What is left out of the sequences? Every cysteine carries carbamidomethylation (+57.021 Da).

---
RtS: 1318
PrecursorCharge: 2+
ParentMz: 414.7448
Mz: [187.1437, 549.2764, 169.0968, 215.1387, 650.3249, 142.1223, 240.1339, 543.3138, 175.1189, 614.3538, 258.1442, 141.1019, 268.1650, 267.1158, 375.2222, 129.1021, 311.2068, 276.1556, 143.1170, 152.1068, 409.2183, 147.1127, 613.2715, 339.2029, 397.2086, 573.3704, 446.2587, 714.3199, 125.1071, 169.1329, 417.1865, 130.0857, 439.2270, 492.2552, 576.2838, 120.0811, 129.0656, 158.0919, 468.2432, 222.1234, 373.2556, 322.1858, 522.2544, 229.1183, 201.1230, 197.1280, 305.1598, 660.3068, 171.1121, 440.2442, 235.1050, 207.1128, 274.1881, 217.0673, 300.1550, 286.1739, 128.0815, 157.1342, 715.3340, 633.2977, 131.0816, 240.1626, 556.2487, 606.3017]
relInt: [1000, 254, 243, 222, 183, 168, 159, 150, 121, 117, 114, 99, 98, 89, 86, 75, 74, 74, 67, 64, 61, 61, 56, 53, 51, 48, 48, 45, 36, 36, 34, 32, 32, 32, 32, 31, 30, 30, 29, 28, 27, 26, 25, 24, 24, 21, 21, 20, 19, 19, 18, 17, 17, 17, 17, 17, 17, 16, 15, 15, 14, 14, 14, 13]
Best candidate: TLAPAVEK
Est. probability: 99%
PTMs: none
Elemental formula: C37H65N9O12
Calculated monoisotopic mass: 827.4753 Da
Precursor error: -0.3 ppm
Bond coverage: 6 of 7
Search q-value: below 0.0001
Order taken from the database: T1-L2
Peak assignments: 187.1437 [a2] | 169.0968 [AP internal] | 215.1387 [b2] | 240.1339 [APA internal] | 543.3138 [y5] | 614.3538 [y6] | 258.1442 [y2-H2O] | 141.1019 [AP-CO internal] | 268.1650 [b3-H2O] | 375.2222 [y3] | 129.1021 [y1-H2O] | 276.1556 [y2] | 143.1170 [AV-CO internal] | 147.1127 [y1] | 339.2029 [APAV internal] | 397.2086 [PAVE internal] | 446.2587 [y4] | 130.0857 [y1-NH3] | 229.1183 [VE internal] | 201.1230 [VE-CO internal] | 197.1280 [b2-H2O] | 171.1121 [AV internal] | 300.1550 [AVE internal] | 286.1739 [b3]

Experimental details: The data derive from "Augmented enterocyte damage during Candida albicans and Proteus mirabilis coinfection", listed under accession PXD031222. Species listed for the study: Candida albicans and Proteus mirabilis HI4320. Recorded for this sample: strain: HI4320; medium: KBM cell culture medium; treatment: none (unconditioned medium); time: 5 h. Digestion enzyme: trypsin. Data acquired on Q Exactive HF.